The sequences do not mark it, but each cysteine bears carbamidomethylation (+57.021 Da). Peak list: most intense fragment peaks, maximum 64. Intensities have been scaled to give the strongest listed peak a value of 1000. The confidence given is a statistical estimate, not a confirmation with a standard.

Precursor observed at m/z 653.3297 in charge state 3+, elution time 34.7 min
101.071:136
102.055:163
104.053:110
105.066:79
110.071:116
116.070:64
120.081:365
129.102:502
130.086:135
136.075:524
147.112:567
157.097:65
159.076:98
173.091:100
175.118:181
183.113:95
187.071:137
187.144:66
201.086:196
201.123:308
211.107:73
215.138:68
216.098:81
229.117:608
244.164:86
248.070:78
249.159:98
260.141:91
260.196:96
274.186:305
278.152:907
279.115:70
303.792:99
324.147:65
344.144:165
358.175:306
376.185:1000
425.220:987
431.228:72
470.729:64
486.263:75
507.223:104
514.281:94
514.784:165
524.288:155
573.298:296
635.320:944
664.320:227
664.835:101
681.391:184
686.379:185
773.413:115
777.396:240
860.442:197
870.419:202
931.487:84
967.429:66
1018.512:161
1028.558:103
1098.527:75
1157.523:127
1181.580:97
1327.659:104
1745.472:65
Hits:
- IHNGNQLYSASSLSPDVR [almost certain, 99%]
Precursor mass error: +1.0 ppm | Intensity explained: 23% | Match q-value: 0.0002 | Neutral mass: 1956.967 Da
Peak identities: 136.075 = immonium Y; 274.186 = y2+; 573.298 = y5+; 777.396 = b7+; 664.320 = b6+; 860.442 = y8+; 686.379 = y6+; 175.118 = y1+; 1018.512 = y10+; 101.071 = immonium Q; 110.071 = immonium H; 773.413 = y7+; 1181.580 = y11+; 931.487 = y9+; 486.263 = y4+; 1098.527 = b10+; 324.147 = b6-NH3++; 470.729 = b8++

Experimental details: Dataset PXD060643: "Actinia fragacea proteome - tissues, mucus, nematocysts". The sample is from Actinia fragacea. Sample conditions: extract: SDT buffer protein extract, trypsin digest. The digestion used trypsin. Mass spectrometer: Q Exactive HF.